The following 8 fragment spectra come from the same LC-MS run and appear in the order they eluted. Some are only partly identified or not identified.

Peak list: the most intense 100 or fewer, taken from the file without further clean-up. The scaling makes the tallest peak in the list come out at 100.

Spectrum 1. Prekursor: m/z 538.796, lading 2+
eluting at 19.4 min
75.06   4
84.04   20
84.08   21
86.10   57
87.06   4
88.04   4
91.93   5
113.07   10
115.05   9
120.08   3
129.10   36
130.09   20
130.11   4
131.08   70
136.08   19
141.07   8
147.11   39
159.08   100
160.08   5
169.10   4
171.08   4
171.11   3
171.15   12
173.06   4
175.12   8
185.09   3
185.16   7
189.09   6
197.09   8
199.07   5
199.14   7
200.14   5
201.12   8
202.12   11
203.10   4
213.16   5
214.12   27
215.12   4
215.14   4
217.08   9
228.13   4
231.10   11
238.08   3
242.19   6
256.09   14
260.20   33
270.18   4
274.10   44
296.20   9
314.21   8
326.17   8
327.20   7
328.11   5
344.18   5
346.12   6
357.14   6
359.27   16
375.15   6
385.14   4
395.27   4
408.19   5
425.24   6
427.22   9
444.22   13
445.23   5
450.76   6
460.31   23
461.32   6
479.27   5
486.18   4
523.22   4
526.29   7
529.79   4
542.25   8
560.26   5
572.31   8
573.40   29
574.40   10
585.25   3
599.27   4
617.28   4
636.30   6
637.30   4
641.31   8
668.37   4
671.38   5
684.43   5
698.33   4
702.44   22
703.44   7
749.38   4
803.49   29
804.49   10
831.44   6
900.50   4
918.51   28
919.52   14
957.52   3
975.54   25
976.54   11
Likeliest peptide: TGDTELTVLK, 99%
Elemental formula: C46H81N11O18 | Theoretical neutral mass: 1075.5761 Da | Bond coverage: 9 of 9 | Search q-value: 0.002 | Species: Acetivibrio thermocellus
Fragment matches:
159.08,b2
131.08,a2
86.10,Imm-L/I
274.10,b3
147.11,y1
129.10,y1-H2O
260.20,y2
573.40,y5
803.49,y7
918.51,y8
975.54,y9
460.31,y4
702.44,y6
84.08,Imm-K-NH3
130.09,y1-NH3
84.04,Imm-E-H2O
359.27,y3
919.52,y8 iso1
256.09,b3-H2O
231.10,internal-TE
976.54,y9 iso1
574.40,y5 iso1
804.49,y7 iso1
296.20,internal-LTV-H2O
217.08,internal-DT
201.12,internal-TV
326.17,internal-TEL-H2O
141.07,b2-H2O
314.21,internal-LTV
703.44,y6 iso1
185.16,internal-VL-CO
357.14,b4-H2O
450.76,y8-H2O 2+
189.09,internal-DT-CO
461.32,y4 iso1
375.15,b4
242.19,y2-H2O
346.12,internal-DTE
344.18,internal-TEL
479.27,y9-H2O 2+
160.08,b2 iso1
684.43,y6-H2O
199.07,internal-DT-H2O
213.16,internal-VL
445.23,internal-TELT
328.11,internal-DTE-H2O
900.50,y8-H2O
529.79,p-H2O 2+
486.18,b5-H2O
203.10,internal-TE-CO
215.14,internal-LT
173.06,internal-GD
599.27,b6-H2O
617.28,b6
88.04,Imm-D
130.11,y1-H2O iso1
957.52,y9-H2O

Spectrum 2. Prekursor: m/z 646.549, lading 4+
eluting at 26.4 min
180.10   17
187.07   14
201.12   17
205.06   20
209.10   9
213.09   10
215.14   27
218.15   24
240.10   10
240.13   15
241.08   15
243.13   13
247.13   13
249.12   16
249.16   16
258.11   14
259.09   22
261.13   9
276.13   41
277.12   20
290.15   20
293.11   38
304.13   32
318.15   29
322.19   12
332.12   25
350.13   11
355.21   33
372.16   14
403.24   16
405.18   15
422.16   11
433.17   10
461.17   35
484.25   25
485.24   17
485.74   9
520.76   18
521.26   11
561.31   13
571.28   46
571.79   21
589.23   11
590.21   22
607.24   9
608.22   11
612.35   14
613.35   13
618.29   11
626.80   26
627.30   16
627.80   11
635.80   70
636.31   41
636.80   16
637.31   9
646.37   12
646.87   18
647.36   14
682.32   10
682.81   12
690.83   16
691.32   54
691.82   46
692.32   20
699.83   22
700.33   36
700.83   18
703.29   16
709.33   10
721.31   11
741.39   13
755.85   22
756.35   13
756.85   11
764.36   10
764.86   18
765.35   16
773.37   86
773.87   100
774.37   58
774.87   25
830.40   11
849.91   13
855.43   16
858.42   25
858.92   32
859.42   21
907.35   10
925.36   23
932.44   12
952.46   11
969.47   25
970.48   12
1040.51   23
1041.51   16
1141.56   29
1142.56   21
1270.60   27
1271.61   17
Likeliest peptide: not identified

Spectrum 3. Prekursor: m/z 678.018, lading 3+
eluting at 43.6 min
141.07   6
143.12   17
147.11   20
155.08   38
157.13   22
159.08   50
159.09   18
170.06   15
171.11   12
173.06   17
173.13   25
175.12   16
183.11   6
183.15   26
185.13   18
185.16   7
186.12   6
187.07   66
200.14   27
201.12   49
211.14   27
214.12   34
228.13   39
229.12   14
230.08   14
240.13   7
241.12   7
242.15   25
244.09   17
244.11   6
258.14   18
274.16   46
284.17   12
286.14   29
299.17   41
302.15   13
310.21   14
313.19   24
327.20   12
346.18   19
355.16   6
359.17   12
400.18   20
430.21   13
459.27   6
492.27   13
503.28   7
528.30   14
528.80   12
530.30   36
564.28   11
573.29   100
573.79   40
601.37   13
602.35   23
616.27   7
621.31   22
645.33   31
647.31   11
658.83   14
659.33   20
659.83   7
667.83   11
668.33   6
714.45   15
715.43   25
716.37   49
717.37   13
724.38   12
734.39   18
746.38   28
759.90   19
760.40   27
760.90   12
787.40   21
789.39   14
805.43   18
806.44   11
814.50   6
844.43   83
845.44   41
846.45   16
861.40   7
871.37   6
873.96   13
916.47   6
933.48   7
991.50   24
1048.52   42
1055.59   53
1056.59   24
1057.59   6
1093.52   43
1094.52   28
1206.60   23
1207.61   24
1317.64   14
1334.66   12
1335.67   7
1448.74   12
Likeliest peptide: DAVNIAIQIC[+57.0215]QAIEHAHK via the M+1 peak, 98%
Elemental formula: C87H143N27O27S | Theoretical neutral mass: 2030.0367 Da | Bond coverage: 14 of 17 | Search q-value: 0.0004 | Species: Acetivibrio thermocellus
Fragment matches:
187.07,b2
159.08,a2
1093.52,y9
299.17,internal-NIA
286.14,b3
1094.52,y9 iso1
760.40,y13 2+ iso1
1207.61,y10 iso1
313.19,internal-AIQ
1206.60,y10
621.31,y5
659.33,y11-NH3 2+
400.18,b4
147.11,y1
759.90,y13 2+
734.39,y6
258.14,a3
805.43,y7
1317.64,y11-NH3
658.83,y11-H2O 2+
492.27,y4
302.15,y5-H2O 2+
1334.66,y11
327.20,internal-VNI
724.38,y12 2+
284.17,y2
760.90,y13 2+ iso2
667.83,y11 2+
806.44,y7 iso1
1335.67,y11 iso1
659.83,y11-NH3 2+ iso1
916.47,y8-NH3
668.33,y11 2+ iso1

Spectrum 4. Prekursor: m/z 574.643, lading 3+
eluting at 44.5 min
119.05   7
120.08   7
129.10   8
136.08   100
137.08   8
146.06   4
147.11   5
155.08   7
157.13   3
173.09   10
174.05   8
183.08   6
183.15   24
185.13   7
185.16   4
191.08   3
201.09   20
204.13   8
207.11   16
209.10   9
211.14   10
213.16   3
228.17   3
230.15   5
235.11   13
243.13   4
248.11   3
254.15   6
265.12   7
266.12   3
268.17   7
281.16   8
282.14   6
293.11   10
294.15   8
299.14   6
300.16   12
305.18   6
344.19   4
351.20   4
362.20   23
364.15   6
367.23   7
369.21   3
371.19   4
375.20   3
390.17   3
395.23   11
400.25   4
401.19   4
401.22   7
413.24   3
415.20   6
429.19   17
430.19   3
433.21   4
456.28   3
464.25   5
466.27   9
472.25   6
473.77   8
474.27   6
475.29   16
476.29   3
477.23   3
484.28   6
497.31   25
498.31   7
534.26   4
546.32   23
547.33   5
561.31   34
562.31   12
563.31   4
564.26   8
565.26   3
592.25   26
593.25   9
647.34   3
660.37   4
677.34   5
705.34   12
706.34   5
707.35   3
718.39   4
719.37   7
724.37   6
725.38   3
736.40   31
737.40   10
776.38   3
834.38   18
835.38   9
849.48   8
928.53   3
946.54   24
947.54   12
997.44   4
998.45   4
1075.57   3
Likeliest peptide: EAVIAYEPIW[+3.9949]AIGTGK, 90%
Elemental formula: C80H124N18O24 | Theoretical neutral mass: 1720.9036 Da | Bond coverage: 14 of 15 | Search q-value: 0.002 | Species: Acetivibrio thermocellus
Fragment matches:
136.08,Imm-Y
736.40,y7
946.54,y9
183.15,internal-PI-CO
546.32,y6
362.20,y4
201.09,b2
475.29,y5
207.11,internal-AY-CO
235.11,internal-AY
947.54,y9 iso1
300.16,b3
395.23,b4-H2O
737.40,y7 iso1
173.09,a2
293.11,internal-YE
211.14,internal-PI
466.27,b5-H2O
129.10,y1-H2O
137.08,Imm-Y iso1
849.48,y8
473.77,y9 2+
204.13,y2
265.12,internal-YE-CO
401.22,internal-PIW[+3.9949]
719.37,y7-NH3
185.13,internal-IA
183.08,b2-H2O
474.27,y9 2+ iso1
305.18,y3
282.14,b3-H2O
472.25,internal-PIW[+3.9949]A
364.15,internal-AYE
484.28,b5
547.33,y6 iso1
147.11,y1
718.39,y7-H2O
344.19,y4-H2O
185.16,internal-VI-CO
776.38,b7
1075.57,y10
266.12,internal-YE-CO iso1
157.13,internal-IA-CO
477.23,internal-IAYE
456.28,a5
213.16,internal-VI
390.17,internal-YEP
476.29,y5 iso1
413.24,b4
375.20,internal-IW[+3.9949]A
928.53,y9-H2O
647.34,b6

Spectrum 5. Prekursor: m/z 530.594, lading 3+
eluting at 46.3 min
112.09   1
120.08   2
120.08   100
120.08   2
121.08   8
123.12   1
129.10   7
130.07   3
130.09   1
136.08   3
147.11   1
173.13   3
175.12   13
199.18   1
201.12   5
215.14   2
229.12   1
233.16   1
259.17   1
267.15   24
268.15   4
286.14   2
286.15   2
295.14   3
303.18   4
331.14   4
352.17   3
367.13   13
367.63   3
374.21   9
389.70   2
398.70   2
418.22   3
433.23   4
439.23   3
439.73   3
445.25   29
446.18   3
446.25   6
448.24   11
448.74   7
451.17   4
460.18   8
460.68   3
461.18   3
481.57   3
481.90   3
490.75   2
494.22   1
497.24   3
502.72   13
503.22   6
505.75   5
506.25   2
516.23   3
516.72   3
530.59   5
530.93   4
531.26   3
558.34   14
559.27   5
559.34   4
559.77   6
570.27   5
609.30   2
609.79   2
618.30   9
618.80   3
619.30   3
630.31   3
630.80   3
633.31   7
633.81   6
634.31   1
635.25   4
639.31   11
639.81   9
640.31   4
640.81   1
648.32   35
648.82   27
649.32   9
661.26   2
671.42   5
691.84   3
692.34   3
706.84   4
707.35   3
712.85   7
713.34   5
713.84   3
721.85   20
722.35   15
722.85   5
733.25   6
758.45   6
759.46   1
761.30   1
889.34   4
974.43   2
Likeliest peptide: FFGVEDVSLIAAQR with a calcium ion in place of two protons (+37.947 Da); the site is not settled, 90%
Species: Coprothermobacter proteolyticus
Fragment matches:
120.08,Imm-F
648.32,y12 2+
445.25,y4
648.82,y12 2+ iso1
267.15,a2
721.85,y13 2+
722.35,y13 2+ iso1
558.34,y5
175.12,y1
639.31,y12-H2O 2+
649.32,y12 2+ iso2
639.81,y12-H2O 2+ iso1
374.21,y3
121.08,Imm-F iso1
712.85,y13-H2O 2+
733.25,b6
446.25,y4 iso1
758.45,y7
505.75,y9 2+
671.42,y6
530.59,p 3+
201.12,internal-SL
713.34,y13-H2O 2+ iso1
722.85,y13 2+ iso2
570.27,y10 2+
268.15,a2 iso1
640.31,y12-H2O 2+ iso2
559.34,y5 iso1
303.18,y2
530.93,p 3+ iso1
481.90,y13 3+ iso1
481.57,y13 3+
295.14,b2
173.13,internal-SL-CO
497.24,y9-NH3 2+
352.17,b3
531.26,p 3+ iso2
713.84,y13-H2O 2+ iso2
286.15,y2-NH3
506.25,y9 2+ iso1
286.14,internal-GVE
112.09,Imm-R-NH3
759.46,y7 iso1
229.12,internal-VE
640.81,y12-H2O 2+ iso3

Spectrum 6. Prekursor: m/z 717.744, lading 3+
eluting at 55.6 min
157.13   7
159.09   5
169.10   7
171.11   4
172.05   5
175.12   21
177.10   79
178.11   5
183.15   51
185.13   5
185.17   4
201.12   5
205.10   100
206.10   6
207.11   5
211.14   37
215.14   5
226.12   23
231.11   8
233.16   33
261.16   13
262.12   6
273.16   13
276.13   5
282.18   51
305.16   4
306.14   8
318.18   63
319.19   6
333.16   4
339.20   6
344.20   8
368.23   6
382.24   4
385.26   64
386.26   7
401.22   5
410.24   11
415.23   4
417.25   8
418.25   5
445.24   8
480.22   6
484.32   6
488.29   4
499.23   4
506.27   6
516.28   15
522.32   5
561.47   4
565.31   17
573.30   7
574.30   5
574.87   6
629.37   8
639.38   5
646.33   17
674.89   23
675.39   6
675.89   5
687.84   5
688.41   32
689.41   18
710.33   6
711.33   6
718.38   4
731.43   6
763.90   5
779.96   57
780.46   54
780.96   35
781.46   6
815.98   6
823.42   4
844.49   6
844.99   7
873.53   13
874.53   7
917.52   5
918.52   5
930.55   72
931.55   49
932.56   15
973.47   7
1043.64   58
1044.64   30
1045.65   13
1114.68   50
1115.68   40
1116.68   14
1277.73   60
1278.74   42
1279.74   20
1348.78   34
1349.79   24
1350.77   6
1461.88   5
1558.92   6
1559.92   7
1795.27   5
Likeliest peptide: GFIFGAPLAYALGK[+57.0215]GFVPIR, 75%
Fragment matches:
205.10,b2
177.10,a2
930.55,y8
385.26,y3
318.18,b3
1277.73,y11
1043.64,y9
779.96,y14 2+
780.46,y14 2+ iso1
183.15,internal-PL-CO
282.18,internal-APL
1114.68,y10
931.55,y8 iso1
1278.74,y11 iso1
1115.68,y10 iso1
211.14,internal-PL
780.96,y14 2+ iso2
1348.78,y12
233.16,internal-FI-CO
688.41,y6
1044.64,y9 iso1
1349.79,y12 iso1
226.12,internal-GAP
674.89,y12 2+
175.12,y1
1279.74,y11 iso2
689.41,y6 iso1
932.56,y8 iso2
516.28,internal-PLAYA
1116.68,y10 iso2
261.16,internal-FI
873.53,y7
1045.65,y9 iso2
344.20,internal-FVP
445.24,internal-PLAY
306.14,internal-AYA
629.37,internal-PLAYAL
386.26,y3 iso1
157.13,internal-LA-CO
874.53,y7 iso1
169.10,internal-AP
1559.92,y14 iso1
319.19,b3 iso1
1558.92,y14
339.20,internal-GAPL
368.23,y3-NH3
484.32,y4
206.10,b2 iso1
781.46,y14 2+ iso3
675.39,y12 2+ iso1
731.43,y13 2+
639.38,y11 2+
276.13,internal-FGA
185.13,internal-LA
675.89,y12 2+ iso2
917.52,y17 2+
522.32,y9 2+
178.11,a2 iso1
401.22,internal-GFVP
171.11,internal-LG

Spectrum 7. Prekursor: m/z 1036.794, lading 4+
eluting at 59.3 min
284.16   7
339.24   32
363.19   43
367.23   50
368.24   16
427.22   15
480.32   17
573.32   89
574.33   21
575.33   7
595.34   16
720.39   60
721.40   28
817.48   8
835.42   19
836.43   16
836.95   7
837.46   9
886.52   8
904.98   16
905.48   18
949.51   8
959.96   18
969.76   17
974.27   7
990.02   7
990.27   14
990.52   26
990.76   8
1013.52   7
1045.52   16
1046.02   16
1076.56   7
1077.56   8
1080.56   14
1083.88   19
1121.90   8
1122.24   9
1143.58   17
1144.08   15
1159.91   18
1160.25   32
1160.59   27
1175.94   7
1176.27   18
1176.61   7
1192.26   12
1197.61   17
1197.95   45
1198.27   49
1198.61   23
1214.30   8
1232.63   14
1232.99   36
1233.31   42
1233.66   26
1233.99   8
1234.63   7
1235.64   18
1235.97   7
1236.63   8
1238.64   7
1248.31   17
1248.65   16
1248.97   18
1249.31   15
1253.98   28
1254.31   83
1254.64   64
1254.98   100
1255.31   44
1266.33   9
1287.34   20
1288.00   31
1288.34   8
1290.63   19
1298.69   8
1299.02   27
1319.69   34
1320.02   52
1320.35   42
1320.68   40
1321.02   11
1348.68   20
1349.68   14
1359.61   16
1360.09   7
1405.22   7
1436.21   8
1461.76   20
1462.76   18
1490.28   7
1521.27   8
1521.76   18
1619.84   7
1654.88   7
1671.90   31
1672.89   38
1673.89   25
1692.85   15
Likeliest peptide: SVPVGILDITLYRDDLSM[+15.9949]LSEHPIINGTQIDFPITDK via the M+2 peak, 85%
Elemental formula: C185H297N45O60S | Theoretical neutral mass: 4141.1293 Da | Bond coverage: 13 of 36 | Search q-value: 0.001 | Species: Acetivibrio thermocellus
Fragment matches:
1254.98,y33 3+ iso3
573.32,y5
1254.31,y33 3+ iso1
1254.64,y33 3+ iso2
720.39,y6
367.23,internal-PVGI
363.19,y3
1671.90,y15
1253.98,y33 3+
721.40,y6 iso1
574.33,y5 iso1
1461.76,y13
1348.68,y12
835.42,y7
1235.64,y11 iso1
905.48,y16 2+ iso1
1462.76,y13 iso1
480.32,internal-PVGIL
904.98,y16 2+
368.24,internal-PVGI iso1
595.34,internal-PVGILD
427.22,internal-PITD
1349.68,y12 iso1
1436.21,y25 2+
1236.63,y11 iso2
1077.56,y9 iso1
575.33,y5 iso2
1654.88,y15-NH3
284.16,b3
1234.63,y11
1076.56,y9

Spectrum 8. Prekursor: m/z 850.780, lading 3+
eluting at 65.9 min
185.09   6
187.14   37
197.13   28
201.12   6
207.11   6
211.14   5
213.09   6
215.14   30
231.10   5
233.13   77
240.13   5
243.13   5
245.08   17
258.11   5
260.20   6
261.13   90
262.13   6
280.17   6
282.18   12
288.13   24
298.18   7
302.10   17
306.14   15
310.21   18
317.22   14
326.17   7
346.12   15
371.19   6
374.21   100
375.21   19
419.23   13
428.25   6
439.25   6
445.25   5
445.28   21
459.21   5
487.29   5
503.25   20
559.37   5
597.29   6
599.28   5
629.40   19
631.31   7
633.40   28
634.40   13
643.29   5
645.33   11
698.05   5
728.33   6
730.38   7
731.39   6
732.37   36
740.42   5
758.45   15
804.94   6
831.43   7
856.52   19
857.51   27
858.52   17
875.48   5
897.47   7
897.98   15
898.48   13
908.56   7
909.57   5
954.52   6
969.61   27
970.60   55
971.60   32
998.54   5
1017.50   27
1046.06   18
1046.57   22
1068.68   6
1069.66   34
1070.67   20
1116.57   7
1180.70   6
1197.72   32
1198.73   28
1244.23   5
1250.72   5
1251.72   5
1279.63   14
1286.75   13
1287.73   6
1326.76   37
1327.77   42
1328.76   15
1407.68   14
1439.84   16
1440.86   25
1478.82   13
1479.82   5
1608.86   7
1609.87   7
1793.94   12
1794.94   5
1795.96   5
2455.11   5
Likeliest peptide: LTEDPSLWEDLDNIFKPYLIK via the M+1 peak, 90%
Elemental formula: C120H181N25O36 | Theoretical neutral mass: 2548.3101 Da | Bond coverage: 10 of 20 | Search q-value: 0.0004 | Species: Coprothermobacter proteolyticus
Fragment matches:
187.14,y3 2+
215.14,b2
197.13,b2-H2O
633.40,y5
1046.57,y17 2+ iso1
1046.06,y17 2+
897.98,y14 2+ iso1
634.40,y5 iso1
898.48,y14 2+ iso2
1478.82,y12
1793.94,y14
908.56,y7
326.17,b3-H2O
897.47,y14 2+
260.20,y2
1250.72,y10
459.21,b4
1794.94,y14 iso1
643.29,b6
1479.82,y12 iso1
909.57,y7 iso1
1251.72,y10 iso1

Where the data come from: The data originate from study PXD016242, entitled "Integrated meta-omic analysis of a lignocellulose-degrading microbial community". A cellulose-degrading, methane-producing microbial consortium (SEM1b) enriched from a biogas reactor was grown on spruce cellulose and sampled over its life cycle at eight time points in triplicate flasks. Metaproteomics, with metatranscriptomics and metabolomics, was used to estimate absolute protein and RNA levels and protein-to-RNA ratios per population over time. Sample details: organism: SEM1b microbial consortium (Ruminiclostridium thermocellum, Coprothermobacter proteolyticus, Methanothermobacter thermautotrophicus and others); material: cells from culture; medium: spruce cellulose medium; time: 13 h. The digestion used trypsin. Instrument: Q Exactive; fragmentation: HCD.